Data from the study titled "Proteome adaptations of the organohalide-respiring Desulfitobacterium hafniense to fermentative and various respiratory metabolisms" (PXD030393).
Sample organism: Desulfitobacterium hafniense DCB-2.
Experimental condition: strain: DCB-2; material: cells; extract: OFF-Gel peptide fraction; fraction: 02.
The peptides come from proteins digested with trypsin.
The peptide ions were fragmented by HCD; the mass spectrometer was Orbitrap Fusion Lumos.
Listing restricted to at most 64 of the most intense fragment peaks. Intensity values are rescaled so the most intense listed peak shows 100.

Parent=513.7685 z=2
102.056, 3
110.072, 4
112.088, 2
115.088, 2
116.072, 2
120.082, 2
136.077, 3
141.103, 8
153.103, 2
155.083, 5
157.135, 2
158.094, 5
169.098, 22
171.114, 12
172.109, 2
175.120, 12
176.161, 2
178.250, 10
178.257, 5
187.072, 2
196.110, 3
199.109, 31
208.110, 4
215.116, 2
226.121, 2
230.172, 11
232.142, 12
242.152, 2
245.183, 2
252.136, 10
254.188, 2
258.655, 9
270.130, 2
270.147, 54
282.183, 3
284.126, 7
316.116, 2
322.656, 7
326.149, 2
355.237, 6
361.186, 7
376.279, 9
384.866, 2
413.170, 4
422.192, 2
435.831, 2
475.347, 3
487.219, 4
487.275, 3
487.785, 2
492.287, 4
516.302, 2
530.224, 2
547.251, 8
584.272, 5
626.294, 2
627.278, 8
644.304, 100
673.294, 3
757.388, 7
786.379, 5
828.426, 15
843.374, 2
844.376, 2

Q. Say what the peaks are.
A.
imm. E: 102.056
imm. R-17: 112.088
int. PA-28: 141.103
int. PG: 155.083
y1-17: 158.094
int. PA: 169.098
a2: 171.114
y1: 175.120
int. GE: 187.072
b2: 199.109
y2-17: 215.116
y2: 232.142
a3: 242.152
b3-18: 252.136
b3: 270.147
int. PAI: 282.183
int. PGE: 284.126
int. GEE: 316.116
y6^2+: 322.656
y3: 361.186
int. PGEE: 413.170
y5-17: 530.224
y5: 547.251
y6-18: 626.294
y6-17: 627.278
y6: 644.304
y7: 757.388
y8: 828.426

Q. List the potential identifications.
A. TPAIPGEEGR
How sure: near certain, 99%

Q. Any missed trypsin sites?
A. None.

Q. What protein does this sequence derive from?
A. Oxidoreductase domain protein (Dhaf_4503, B8FWK6), residues 311 to 320.